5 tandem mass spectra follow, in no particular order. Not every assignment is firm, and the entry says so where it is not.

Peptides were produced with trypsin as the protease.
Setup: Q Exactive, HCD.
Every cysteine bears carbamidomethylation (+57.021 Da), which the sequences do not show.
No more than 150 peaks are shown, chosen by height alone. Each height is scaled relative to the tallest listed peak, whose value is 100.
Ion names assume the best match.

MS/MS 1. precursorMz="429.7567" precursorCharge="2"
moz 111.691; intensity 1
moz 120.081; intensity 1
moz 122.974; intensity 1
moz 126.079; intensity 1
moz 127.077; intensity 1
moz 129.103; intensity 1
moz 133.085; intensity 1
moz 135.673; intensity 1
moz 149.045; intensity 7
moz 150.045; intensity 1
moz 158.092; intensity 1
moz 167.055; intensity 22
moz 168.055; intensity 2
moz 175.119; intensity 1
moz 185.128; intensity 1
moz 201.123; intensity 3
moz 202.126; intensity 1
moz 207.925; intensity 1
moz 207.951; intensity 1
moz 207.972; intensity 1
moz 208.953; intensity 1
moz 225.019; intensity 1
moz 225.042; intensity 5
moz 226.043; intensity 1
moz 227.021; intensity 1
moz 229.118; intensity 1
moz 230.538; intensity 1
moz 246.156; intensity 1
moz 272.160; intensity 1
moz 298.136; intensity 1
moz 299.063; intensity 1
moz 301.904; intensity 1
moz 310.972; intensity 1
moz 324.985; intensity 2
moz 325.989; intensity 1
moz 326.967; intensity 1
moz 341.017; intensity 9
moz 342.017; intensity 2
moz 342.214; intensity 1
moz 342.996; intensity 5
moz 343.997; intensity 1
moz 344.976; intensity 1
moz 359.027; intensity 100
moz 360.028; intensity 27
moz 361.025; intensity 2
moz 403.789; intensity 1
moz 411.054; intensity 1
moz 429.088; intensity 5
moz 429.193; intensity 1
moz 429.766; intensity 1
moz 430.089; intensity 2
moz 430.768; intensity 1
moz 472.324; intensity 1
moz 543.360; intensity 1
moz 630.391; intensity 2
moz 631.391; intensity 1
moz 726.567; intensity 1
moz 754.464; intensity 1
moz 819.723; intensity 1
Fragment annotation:
  175.119 y1 +R
  246.156 y2 +A
  472.324 y4 +LL
  543.360 y5 +A
  630.391 y6 +S
  229.118 b2 +DL
  158.092 y1-NH3
  342.214 y3-NH3
  298.136 b3-H2O
  201.123 a2
  202.126 a2 M+1
  631.391 y6 M+1
Leading candidate: DLSALLAR - 55%

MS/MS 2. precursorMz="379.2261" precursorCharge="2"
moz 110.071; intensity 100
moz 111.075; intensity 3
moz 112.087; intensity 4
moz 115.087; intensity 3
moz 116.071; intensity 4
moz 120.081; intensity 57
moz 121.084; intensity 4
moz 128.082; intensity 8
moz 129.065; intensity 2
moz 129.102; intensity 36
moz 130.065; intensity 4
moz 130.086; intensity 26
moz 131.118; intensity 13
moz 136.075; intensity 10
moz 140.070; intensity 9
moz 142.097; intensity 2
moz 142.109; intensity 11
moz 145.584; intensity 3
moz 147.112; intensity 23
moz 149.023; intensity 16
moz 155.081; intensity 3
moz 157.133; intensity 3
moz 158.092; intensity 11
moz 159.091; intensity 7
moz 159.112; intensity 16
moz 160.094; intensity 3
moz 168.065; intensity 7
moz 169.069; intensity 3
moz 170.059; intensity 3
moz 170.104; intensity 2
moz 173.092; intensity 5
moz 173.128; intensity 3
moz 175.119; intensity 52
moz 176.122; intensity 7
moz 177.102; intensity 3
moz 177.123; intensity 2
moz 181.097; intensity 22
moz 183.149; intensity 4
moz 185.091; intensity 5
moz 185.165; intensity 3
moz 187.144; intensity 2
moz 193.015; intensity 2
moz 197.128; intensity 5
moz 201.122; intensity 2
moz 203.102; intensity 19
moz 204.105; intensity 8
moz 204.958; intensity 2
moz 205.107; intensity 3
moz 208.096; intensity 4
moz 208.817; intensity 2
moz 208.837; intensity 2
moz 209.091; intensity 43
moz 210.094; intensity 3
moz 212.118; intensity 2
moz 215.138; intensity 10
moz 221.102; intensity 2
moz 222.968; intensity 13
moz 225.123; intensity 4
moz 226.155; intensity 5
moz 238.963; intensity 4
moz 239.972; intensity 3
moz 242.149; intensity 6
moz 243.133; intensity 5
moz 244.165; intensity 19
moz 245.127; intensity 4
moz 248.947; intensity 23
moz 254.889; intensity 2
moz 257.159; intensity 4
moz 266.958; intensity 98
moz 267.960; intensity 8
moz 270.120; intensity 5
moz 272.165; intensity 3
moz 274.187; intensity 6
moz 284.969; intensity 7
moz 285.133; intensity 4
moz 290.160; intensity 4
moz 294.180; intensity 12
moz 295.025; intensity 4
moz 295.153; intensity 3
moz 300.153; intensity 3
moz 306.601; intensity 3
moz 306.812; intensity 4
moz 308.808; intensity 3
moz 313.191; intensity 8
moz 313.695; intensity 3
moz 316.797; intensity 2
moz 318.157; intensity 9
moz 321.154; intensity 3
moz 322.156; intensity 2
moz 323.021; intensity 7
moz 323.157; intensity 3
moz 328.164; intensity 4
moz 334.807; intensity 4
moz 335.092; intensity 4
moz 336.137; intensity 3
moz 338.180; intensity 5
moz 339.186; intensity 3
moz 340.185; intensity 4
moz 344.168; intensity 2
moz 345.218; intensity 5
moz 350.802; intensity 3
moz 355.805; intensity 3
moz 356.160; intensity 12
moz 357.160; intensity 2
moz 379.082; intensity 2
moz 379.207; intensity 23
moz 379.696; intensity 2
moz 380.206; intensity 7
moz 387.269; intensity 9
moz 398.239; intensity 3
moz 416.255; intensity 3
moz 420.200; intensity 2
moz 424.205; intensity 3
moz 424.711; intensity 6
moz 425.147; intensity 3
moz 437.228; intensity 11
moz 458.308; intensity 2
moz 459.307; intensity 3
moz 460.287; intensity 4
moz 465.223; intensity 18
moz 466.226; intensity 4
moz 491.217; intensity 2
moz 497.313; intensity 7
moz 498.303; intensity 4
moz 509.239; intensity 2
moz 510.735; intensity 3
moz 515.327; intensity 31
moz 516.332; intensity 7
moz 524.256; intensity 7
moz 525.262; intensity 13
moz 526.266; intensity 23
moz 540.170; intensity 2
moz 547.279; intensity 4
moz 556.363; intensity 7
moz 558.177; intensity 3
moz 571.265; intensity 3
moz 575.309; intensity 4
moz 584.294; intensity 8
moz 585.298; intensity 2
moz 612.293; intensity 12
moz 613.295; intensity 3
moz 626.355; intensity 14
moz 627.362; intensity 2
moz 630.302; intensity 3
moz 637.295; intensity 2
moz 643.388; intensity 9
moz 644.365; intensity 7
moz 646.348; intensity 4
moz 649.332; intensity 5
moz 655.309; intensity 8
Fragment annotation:
  147.112 y1 +K
  244.165 y2 +P
  345.218 y3 +T
  416.255 y4 +A
  515.327 y5 +V
  644.365 y6 +E
  243.133 b2 +IE
  129.102 y1-H2O
  130.086 y1-NH3
  226.155 y2-H2O
  398.239 y4-H2O
  497.313 y5-H2O
  498.303 y5-NH3
  626.355 y6-H2O
  225.123 b2-H2O
  215.138 a2
  516.332 y5 M+1
  627.362 y6-H2O M+1
Leading candidate: IEVATPK - 90%
Mods: none

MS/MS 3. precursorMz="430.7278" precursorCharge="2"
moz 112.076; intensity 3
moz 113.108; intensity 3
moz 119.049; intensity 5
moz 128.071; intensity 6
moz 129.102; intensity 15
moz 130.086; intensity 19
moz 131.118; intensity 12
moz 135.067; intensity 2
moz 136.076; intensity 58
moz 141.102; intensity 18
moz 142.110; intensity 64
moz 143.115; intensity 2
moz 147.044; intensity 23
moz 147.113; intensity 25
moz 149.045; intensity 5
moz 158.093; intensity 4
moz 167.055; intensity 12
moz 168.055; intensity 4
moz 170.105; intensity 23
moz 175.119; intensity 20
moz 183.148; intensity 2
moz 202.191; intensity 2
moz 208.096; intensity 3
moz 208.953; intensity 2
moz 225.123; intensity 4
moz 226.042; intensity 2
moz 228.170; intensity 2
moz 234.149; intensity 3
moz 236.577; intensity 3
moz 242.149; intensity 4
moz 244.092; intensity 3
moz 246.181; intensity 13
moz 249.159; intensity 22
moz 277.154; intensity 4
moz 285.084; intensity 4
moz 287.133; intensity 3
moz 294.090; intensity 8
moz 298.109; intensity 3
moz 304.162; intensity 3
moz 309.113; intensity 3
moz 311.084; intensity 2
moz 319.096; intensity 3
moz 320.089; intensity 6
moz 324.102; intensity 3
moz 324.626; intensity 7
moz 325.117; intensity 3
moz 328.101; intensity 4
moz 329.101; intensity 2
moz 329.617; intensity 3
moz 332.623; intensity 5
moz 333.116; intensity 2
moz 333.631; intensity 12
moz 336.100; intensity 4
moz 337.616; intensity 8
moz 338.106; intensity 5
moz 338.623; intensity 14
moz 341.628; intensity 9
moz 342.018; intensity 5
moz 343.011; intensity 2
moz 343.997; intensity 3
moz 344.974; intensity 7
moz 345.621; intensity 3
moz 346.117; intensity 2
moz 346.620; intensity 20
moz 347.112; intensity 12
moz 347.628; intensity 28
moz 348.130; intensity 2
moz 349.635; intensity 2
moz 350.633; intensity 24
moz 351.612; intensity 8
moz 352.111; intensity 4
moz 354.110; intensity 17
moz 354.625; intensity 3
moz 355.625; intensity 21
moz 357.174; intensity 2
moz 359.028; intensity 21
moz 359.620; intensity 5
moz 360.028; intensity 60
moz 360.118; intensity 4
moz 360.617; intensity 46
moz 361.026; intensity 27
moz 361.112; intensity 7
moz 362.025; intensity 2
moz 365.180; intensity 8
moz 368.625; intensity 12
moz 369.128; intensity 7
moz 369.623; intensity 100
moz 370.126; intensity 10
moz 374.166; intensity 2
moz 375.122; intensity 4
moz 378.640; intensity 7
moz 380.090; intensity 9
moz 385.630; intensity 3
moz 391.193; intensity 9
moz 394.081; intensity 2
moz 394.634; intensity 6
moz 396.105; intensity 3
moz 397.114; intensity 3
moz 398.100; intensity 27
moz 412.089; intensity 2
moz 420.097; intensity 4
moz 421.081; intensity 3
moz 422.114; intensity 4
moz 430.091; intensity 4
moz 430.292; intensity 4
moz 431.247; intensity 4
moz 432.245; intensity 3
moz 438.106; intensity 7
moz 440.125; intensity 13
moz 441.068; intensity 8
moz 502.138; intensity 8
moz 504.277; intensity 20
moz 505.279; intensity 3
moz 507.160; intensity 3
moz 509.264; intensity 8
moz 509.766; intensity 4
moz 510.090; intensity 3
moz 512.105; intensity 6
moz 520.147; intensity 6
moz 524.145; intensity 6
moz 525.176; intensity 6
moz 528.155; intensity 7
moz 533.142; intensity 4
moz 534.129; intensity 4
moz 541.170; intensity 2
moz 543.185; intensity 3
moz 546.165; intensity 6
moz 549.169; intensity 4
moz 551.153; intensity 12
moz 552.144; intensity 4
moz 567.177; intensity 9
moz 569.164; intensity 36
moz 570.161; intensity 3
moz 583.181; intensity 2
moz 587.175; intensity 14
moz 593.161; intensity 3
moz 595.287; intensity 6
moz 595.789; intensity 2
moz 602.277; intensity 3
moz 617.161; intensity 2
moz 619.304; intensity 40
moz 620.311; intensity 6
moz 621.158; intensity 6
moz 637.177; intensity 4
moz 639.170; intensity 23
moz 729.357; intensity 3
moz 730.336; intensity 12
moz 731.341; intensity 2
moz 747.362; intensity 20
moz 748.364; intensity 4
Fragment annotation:
  175.119 y1 +R
  304.162 y2 +E
  391.193 y3 +S
  504.277 y4 +L
  619.304 y5 +D
  747.362 y6 +Q
  242.149 b2 +IQ
  357.174 b3 +D
  158.093 y1-NH3
  287.133 y2-NH3
  374.166 y3-NH3
  602.277 y5-NH3
  729.357 y6-H2O
  730.336 y6-NH3
  365.180 y6-H2O++
  225.123 b2-NH3
  505.279 y4 M+1
  620.311 y5 M+1
  731.341 y6-NH3 M+1
  748.364 y6 M+1
Leading candidate: IQDLSER - 80%

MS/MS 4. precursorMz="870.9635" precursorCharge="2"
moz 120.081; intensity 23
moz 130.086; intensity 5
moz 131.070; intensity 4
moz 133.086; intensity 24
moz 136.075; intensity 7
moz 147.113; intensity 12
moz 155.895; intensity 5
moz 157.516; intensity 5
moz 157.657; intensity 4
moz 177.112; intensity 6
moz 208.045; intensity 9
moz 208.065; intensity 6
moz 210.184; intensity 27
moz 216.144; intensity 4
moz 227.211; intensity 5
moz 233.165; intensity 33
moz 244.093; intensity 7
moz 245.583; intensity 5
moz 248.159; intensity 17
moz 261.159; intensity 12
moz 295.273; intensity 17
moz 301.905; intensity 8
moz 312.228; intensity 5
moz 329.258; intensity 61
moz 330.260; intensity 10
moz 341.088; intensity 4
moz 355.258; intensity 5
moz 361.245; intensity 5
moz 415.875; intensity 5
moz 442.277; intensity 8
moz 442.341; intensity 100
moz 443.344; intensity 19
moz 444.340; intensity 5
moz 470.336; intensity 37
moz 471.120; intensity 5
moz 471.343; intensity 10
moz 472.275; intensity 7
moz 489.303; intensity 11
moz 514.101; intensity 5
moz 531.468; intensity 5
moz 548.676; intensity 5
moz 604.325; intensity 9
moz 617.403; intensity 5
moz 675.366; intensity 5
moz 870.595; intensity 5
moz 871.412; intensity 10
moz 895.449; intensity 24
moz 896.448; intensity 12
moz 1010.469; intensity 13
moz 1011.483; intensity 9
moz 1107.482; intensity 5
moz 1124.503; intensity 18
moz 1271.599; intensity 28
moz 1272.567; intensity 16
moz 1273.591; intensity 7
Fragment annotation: none made
Leading candidate: no reliable match

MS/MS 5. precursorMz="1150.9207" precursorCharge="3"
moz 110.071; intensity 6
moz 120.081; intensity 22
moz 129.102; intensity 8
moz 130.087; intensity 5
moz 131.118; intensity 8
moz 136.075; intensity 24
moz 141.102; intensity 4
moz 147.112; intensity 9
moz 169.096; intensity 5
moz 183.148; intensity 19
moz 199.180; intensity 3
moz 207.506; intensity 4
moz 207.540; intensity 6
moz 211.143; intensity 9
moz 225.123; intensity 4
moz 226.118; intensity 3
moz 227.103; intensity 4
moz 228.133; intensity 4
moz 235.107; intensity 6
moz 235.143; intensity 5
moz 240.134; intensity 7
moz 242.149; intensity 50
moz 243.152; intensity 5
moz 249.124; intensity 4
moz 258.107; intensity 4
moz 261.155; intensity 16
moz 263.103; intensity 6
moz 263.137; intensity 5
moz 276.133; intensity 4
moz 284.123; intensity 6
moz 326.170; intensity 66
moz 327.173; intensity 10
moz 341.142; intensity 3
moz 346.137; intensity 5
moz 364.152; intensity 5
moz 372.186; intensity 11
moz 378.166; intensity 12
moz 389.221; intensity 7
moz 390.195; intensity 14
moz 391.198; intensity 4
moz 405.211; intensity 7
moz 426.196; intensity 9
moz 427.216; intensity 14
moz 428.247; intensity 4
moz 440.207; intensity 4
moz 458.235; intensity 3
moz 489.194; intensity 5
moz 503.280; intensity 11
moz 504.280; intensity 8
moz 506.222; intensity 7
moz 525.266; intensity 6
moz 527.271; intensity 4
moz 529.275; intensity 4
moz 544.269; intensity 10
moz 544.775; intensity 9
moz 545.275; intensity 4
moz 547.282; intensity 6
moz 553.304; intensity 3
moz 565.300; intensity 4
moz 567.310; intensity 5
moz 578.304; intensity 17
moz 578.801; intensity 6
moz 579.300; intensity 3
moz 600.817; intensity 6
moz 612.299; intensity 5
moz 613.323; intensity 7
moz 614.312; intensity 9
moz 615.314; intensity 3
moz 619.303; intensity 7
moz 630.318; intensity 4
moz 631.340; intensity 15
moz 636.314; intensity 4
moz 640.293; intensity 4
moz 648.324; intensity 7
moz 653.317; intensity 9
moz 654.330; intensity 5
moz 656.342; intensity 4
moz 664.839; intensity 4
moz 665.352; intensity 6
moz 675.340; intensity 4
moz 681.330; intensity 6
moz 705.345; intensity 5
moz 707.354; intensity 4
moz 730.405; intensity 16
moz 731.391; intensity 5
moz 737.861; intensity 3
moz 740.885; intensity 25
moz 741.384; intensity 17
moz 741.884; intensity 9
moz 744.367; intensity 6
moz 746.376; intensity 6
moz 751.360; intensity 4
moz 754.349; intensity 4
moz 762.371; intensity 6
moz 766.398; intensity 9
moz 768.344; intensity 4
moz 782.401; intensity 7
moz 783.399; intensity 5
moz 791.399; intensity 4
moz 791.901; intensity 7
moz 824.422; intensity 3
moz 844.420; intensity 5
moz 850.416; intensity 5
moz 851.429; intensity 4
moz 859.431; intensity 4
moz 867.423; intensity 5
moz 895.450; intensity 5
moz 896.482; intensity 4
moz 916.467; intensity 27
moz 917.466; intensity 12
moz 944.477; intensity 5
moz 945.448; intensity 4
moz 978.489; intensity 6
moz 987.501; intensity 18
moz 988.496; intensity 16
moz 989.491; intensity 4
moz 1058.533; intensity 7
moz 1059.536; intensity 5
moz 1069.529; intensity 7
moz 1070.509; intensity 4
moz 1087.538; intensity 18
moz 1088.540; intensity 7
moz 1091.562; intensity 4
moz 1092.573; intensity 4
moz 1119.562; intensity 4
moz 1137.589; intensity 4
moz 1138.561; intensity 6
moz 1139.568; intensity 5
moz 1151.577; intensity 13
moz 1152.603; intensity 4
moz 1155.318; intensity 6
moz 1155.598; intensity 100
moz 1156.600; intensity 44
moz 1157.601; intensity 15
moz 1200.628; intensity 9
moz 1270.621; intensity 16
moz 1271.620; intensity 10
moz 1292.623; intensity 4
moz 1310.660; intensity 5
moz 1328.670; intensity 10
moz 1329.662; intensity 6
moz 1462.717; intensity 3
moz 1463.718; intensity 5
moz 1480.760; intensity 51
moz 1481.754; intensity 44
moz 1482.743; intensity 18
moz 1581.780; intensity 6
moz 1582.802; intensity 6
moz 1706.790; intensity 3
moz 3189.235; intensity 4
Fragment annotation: none made
Leading candidate: not identified